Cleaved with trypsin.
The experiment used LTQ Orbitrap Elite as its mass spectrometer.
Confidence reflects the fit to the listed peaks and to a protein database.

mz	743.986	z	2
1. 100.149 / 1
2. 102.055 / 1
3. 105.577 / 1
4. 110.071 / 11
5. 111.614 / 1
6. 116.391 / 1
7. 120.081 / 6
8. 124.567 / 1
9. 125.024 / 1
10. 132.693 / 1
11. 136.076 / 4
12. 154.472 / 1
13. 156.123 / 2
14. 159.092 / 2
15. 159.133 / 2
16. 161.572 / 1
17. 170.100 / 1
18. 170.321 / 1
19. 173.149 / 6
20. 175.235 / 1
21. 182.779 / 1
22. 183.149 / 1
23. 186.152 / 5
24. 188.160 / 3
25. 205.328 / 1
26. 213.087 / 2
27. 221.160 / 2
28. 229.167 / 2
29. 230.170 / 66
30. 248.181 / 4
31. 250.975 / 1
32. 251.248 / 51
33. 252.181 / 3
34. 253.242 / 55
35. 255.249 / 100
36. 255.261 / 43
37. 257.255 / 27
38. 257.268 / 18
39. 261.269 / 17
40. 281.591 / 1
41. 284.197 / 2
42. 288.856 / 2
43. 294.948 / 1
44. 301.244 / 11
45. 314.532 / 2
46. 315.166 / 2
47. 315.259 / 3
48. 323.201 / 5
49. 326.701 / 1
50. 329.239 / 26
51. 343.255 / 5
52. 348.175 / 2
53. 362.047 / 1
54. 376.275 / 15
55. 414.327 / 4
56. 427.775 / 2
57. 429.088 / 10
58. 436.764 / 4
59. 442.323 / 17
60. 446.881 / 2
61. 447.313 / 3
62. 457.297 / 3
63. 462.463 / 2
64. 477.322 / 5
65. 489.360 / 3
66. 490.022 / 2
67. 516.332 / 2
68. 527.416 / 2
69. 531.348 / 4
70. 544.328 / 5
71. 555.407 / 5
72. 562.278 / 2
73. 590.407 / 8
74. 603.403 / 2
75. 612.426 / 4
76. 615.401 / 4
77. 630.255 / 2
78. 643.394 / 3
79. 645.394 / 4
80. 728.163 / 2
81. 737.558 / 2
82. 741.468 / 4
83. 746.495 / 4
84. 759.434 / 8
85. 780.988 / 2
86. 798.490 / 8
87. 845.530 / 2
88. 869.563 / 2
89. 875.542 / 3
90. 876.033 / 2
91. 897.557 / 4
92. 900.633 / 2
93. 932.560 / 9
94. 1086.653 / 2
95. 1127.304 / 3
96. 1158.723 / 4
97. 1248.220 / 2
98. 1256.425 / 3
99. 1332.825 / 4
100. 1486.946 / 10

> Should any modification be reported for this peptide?
Yes. Modification(s): a TMT 6/10/11-plex tag on the N-terminus and a TMT 6/10/11-plex tag on K10.

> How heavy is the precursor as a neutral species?
1485.957 Da, which is the difference m/z − 1.00728 multiplied by 2.

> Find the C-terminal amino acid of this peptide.
K, that is, lysine.

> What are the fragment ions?
- y1, 376.275
- y2, 477.322
- y3, 590.407
- y5, 746.495
- y6, 875.542
- y7, 932.560
- y9, 1158.723
- b1, 329.239
- b2, 442.323
- b3, 555.407
- b4, 612.426
- b5, 741.468
- b6, 798.490
- b7, 897.557
- a1, 301.244
- a2, 414.327
- a3, 527.416
- a7, 869.563
- Imm-E, 102.055
- tag ion, 230.170

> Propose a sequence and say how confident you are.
{"[TMT6plex]-VLIGEGVLTK[TMT6plex]": 0.99}
Probable co-eluting peptide: [TMT6plex]-LNSVIENLK[TMT6plex]/2 at m/z 744.46, with b2 457.297, y2 489.360, b3 544.328, y3 603.403, b4 643.394, y5 845.530